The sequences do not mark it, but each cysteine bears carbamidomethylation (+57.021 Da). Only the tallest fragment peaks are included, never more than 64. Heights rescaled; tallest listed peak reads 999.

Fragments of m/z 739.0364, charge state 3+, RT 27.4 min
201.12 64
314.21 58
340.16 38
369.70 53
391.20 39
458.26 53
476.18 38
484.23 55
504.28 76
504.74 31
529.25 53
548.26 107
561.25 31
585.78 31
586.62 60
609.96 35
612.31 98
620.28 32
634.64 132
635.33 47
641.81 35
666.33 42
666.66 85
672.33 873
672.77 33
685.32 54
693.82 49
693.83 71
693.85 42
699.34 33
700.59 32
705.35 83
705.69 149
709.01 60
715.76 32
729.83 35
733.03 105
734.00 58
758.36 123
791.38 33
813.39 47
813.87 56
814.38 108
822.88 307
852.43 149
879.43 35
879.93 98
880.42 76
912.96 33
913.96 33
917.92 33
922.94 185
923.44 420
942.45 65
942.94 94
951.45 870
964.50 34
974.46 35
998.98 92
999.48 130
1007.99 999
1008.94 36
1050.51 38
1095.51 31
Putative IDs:
1) TVIGSIEEYKQDNPHLTDR	0.99
Modified residues: none | Calculated mass: 2214.0917 Da | Explained intensity: 71% | Bond coverage: 14 of 18 | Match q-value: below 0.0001 | Precursor neutral mass: 2214.087 Da | Order not fixed by the main ion series: T1-V2, P14-H15, T17-R19
Fragment assignments:
ion	m/z
b(2)	201.12
b(3)	314.21
y(6)^2	369.70
y(3)	391.20
b(5)	458.26
y(8)^2	484.23
y(4)	504.28
y(9)^2	548.26
y(10)^2	612.31
y(16)^3	634.64
y(17)^3	672.33
y(11)-NH3^2	685.32
y(11)^2	693.83
precursor-H2O^3	733.03
y(12)^2	758.36
y(13)-H2O^2	813.87
y(13)-NH3^2	814.38
y(13)^2	822.88
y(7)	852.43
y(14)^2	879.43
b(16)^2	912.96
y(15)^2	922.94
y(16)-H2O^2	942.45
y(16)-NH3^2	942.94
y(16)^2	951.45
y(17)-H2O^2	998.98
y(17)-NH3^2	999.48
y(17)^2	1007.99
y(9)	1095.51

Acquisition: Taxonomy: Flavobacterium sp. F52. Protein cleavage by trypsin. The instrument was Orbitrap Fusion.